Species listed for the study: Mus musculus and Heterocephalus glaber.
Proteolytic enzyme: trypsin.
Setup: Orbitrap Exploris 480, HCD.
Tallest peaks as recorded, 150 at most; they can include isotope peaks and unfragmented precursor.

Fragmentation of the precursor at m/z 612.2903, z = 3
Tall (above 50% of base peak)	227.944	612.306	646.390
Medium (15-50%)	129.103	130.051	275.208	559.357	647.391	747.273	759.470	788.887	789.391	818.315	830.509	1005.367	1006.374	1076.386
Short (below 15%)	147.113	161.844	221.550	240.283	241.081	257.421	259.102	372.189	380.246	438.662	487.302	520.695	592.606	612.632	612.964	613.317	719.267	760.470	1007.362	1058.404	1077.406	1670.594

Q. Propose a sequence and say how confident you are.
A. (+42.01)-SEGKDC(+57.02)GGGDALSNGIKK
Confidence in the match: 0.99
Close rivals: nothing close

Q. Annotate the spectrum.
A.
| m/z | ion |
|---|---|
| 646.39 | y6+ |
| 759.47 | y7+ |
| 129.10 | y1-H2O+ |
| 1005.37 | b10+ |
| 647.39 | y6+ isotope |
| 830.51 | y8+ |
| 788.89 | y16++ |
| 559.36 | y5+ |
| 1006.37 | b10+ isotope |
| 275.21 | y2+ |
| 130.05 | b1+ |
| 789.39 | y16++ isotope |
| 1076.39 | b11+ |
| 372.19 | int LSNG |
| 719.27 | b6+ |
| 760.47 | y7+ isotope |
| 147.11 | y1+ |
| 1058.40 | b11-H2O+ |
| 259.10 | int SNG |
| 380.25 | y7++ |
| 241.08 | b2-H2O+ |

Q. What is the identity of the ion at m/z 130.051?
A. What appears at m/z 130.051 is b1+, namely the first residue (S), charge 1+.